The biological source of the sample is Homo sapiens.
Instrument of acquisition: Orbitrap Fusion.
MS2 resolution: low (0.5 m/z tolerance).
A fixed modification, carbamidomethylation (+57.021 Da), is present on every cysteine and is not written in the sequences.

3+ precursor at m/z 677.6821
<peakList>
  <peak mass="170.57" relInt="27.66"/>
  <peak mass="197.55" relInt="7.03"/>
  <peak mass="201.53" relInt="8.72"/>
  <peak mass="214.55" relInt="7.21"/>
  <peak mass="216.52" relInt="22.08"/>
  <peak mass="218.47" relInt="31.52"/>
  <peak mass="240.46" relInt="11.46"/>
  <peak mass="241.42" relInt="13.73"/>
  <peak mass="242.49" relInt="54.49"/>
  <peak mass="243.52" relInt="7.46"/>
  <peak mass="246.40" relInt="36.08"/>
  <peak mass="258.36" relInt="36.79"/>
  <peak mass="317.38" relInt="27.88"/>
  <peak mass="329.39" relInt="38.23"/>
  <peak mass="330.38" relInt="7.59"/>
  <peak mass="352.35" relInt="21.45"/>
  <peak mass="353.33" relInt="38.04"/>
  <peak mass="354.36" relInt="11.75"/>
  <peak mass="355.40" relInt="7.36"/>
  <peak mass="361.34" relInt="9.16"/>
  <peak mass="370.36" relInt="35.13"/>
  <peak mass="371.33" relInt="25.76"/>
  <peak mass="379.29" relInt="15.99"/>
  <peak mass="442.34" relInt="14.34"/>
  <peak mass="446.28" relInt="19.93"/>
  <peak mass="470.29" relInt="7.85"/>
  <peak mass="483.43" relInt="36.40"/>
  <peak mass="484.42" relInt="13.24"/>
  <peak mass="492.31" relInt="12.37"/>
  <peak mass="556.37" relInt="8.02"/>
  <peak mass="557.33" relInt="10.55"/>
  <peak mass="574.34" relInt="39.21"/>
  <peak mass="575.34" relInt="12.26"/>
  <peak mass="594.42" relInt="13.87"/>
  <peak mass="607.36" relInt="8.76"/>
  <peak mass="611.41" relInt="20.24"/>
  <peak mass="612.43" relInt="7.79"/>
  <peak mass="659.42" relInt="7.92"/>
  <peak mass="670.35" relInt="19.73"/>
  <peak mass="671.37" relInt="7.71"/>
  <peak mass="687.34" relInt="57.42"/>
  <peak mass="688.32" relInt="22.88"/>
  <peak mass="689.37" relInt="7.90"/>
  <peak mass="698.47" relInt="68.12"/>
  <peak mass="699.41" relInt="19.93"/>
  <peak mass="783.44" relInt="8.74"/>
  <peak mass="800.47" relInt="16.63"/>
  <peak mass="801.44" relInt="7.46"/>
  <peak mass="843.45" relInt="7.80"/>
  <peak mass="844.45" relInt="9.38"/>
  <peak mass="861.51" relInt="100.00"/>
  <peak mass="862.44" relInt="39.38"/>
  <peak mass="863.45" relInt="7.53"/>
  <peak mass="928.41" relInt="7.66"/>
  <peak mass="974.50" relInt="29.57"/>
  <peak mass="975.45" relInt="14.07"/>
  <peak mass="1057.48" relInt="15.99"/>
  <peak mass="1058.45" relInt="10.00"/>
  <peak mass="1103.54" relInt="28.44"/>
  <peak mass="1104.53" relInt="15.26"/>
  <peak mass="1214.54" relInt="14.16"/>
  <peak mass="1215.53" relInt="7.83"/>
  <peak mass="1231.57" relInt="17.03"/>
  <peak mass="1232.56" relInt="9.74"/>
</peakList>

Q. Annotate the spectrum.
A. {"370.36": "y3", "483.43": "y4", "611.41": "y5", "698.47": "y6", "861.51": "y7", "974.50": "y8", "1103.54": "y9", "446.28": "b4", "574.34": "b5", "687.34": "b6", "800.47": "b7", "928.41": "b8", "1057.48": "b9", "352.35": "y3-H2O", "353.33": "y3-NH3", "594.42": "y5-NH3", "843.45": "y7-H2O", "844.45": "y7-NH3", "556.37": "b5-H2O", "557.33": "b5-NH3", "670.35": "b6-NH3", "783.44": "b7-NH3", "659.42": "a6", "242.49": "y4^2+ or y2", "354.36": "y3-NH3 isotope", "484.42": "y4 isotope", "575.34": "b5 isotope", "612.43": "y5 isotope", "671.37": "b6-NH3 isotope", "688.32": "b6 isotope", "699.41": "y6 isotope", "801.44": "b7 isotope", "862.44": "y7 isotope", "975.45": "y8 isotope", "1058.45": "b9 isotope", "1104.53": "y9 isotope"}

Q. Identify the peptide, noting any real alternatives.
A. NMAEQIIQEIYSQIQSK[Label:13C(6)15N(2)], probability 99%

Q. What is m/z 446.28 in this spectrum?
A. mz=446.28; ion=b4; description=the first 4 residues (NMAE), charge 1+

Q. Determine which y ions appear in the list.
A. y3, y4, y5, y6, y7, y8 and y9.

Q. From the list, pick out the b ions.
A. b4, b5, b6, b7, b8 and b9.